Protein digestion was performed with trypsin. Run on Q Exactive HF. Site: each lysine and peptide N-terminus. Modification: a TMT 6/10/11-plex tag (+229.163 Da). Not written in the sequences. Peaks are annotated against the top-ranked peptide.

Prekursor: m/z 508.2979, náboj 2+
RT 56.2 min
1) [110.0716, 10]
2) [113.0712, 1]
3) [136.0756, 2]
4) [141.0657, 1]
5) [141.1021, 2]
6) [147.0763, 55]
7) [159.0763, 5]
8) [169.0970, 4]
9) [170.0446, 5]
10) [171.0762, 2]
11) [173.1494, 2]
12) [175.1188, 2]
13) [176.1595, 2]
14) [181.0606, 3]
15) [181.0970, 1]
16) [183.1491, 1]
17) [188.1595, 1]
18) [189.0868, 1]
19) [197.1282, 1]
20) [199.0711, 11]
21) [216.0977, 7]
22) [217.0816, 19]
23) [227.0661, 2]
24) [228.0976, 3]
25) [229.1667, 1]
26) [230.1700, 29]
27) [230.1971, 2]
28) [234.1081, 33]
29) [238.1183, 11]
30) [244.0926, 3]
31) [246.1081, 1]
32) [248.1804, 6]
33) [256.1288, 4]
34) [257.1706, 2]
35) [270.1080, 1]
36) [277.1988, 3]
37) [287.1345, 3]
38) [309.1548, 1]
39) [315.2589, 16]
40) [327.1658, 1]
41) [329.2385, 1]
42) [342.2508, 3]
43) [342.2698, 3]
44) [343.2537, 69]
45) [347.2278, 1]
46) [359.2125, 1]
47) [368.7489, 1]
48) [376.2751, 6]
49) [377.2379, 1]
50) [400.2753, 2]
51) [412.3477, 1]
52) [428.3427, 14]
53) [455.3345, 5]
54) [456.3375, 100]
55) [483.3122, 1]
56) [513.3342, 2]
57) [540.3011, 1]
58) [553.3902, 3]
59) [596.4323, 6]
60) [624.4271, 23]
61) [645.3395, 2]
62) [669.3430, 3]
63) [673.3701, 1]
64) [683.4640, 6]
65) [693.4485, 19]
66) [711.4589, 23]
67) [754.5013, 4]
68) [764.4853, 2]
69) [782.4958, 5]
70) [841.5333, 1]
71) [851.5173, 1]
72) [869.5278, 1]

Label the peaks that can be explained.
147.0763 y(1) +Q, 234.1081 y(2) +S, 343.2537 b(1) +L, 456.3375 b(2) +I, 553.3902 b(3) +P, 624.4271 b(4) +A, 711.4589 b(5) +S, 782.4958 b(6) +A, 869.5278 b(7) +S, 216.0977 y(2)-H2O, 217.0816 y(2)-NH3, 287.1345 y(3)-H2O, 693.4485 b(5)-H2O, 764.4853 b(6)-H2O, 851.5173 b(7)-H2O, 315.2589 a(1), 428.3427 a(2), 596.4323 a(4), 683.4640 a(5), 754.5013 a(6), 841.5333 a(7), 141.0657 internal-AS-H2O, 141.1021 internal-PA-CO, 159.0763 internal-AS, 169.0970 internal-PA, 228.0976 internal-SAS-H2O, 238.1183 internal-PAS-H2O, 246.1081 internal-SAS, 256.1288 internal-PAS, 327.1658 internal-PASA, 230.1700 cleaved tag

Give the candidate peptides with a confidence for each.
* LIPASASQ (99%)

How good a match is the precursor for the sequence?
That is an error of -9.8 ppm, since the calculated m/z is 508.3029.